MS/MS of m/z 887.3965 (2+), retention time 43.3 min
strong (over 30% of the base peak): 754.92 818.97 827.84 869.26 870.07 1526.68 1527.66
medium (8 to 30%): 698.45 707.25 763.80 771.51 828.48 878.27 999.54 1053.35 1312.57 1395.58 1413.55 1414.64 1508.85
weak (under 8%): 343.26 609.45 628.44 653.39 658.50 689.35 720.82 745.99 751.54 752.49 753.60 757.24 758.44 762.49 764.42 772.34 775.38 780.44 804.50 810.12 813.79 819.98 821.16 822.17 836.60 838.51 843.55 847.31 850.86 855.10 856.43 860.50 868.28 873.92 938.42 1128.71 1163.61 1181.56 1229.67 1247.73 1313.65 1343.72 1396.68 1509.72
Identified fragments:
343.26	y3-18
698.45	b12-18^2+
707.25	b12^2+
754.92	b13-18^2+
757.24	b7-18
763.80	b13^2+
771.51	y13-18^2+
775.38	b7
780.44	y13^2+
818.97	b14-18^2+
827.84	b14^2+
878.27	precursor-18^2+
938.42	b8
999.54	y8
1053.35	b9
1163.61	b10-18
1181.56	b10
1229.67	y10
1312.57	b11
1313.65	b11 isotope
1343.72	y11
1395.58	b12-18
1413.55	b12
1414.64	b12 isotope
1526.68	b13
1527.66	b13 isotope
Match: DVSENTEYDKMTIQT
Match probability: 99%
PTMs: none
Theoretical neutral mass: 1772.7775 Da
Precursor mass error: +0.6 ppm
Bonds covered: 11 of 14
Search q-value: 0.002
Precursor neutral mass: 1772.778 Da
Termini: one end was not made by the enzyme

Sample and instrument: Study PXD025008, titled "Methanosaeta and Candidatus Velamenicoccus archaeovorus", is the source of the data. Sample conditions: run type: fraction series; organism: Methanosaeta and Candidatus Velamenicoccus archaeovorus (enrichment culture); material: cells; medium: methanogenic medium with limonene as carbon source; fraction: gel slice 10. Digestion enzyme: trypsin. Instrument: LTQ Orbitrap Velos, CID. MS2 resolution: low (0.5 m/z tolerance).